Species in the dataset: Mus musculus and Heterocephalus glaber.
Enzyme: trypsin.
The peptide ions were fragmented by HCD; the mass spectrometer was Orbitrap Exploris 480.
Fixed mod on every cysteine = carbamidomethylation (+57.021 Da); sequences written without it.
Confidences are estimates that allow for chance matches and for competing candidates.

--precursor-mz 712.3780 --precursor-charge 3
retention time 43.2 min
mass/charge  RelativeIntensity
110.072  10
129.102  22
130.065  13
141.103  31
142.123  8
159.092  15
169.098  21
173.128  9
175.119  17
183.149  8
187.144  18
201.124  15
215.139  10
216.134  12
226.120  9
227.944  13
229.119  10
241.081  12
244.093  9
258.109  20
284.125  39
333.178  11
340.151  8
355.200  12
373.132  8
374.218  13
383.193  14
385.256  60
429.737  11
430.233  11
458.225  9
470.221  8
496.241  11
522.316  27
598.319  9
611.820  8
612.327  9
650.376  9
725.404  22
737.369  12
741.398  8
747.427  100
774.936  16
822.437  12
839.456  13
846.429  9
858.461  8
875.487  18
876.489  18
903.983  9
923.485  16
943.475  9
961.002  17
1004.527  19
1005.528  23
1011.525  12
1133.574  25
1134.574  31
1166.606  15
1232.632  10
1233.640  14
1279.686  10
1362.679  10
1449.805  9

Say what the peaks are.
y1-H2O (129.102); y14++ (725.404); a2 (187.144); y18++ (961.002); y15++ (774.936); y9 (923.485); y11 (1166.606); y16++ (839.456); y19++ (1011.525); y8 (822.437); y3 (333.178); y4 (496.241); a4 (430.233); y12 (1279.686); b2 (215.139); b11-NH3++ (598.319); y14 (1449.805); y17++ (903.983); b4 (458.225)

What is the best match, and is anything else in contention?
LTNEEVGLLDKTGGVLYADK (secure)
Looks chimeric with: PADVSKWTGPLSLQEVEEQPQHPLR (4+), giving b2 (169.098); y1 (175.119); b3 (284.125); b4 (383.193); y3 (385.256); y4 (522.316); y5 (650.376); y6 (747.427); y7 (875.487); y8 (1004.527); y9 (1133.574); y10 (1232.632)